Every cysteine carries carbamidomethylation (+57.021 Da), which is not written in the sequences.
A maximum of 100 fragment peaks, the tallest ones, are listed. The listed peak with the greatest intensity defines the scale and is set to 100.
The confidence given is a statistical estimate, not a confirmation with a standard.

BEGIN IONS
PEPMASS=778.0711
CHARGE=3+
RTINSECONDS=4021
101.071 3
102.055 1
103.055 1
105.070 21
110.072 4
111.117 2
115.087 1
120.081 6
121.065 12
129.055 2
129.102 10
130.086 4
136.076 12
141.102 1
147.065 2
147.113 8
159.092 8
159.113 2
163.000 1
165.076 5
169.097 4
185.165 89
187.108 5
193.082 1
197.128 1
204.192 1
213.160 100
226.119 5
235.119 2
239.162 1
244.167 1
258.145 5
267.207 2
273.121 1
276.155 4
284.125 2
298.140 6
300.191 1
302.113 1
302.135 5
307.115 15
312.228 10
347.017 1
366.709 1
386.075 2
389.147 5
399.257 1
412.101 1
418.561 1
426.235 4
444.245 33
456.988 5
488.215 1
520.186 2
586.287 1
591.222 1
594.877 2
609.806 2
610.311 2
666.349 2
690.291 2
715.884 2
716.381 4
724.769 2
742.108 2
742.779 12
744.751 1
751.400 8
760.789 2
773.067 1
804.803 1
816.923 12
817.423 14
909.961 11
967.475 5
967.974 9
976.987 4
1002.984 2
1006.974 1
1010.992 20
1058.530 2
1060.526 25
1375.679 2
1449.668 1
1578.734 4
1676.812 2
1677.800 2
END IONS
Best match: VLVSDWMAVIRSQSSTQPAEK
ID confidence: 0.99
Not ruled out: none close
Molecular formula: C101H166N28O33S; Monoisotopic mass: 2331.1893 Da; Bonds covered: 12 of 20
Fragment matches:
y1 147.113
y2 276.155
y4 444.245
y11(2+) 609.806
y12(2+) 666.349
y13(2+) 715.884
y14(2+) 751.400
y15(2+) 816.923
y16(2+) 909.961
y17(2+) 967.475
y18(2+) 1010.992
y19(2+) 1060.526
b2 213.160
b3 312.228
b4 399.257
y1-18 129.102
y1-17 130.086
y2-18 258.145
y4-18 426.235
a2 185.165
int. PA-28 141.102
int. VS-28 159.113
int. PA 169.097
int. VS 187.108
int. QP 226.119
int. VSD-18 284.125
int. PAE 298.140
int. LVS 300.191
int. DW 302.113
int. VSD 302.135
int. SDW 389.147
int. VSDW 488.215
int. SDWM 520.186
imm(Q) 101.071
imm(E) 102.055
imm(W) 159.092
y11(2+) 13C 610.311
y15(2+) 13C 817.423
y17(2+) 13C 967.974

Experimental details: Biological source: Homo sapiens. Fragmentation | HCD.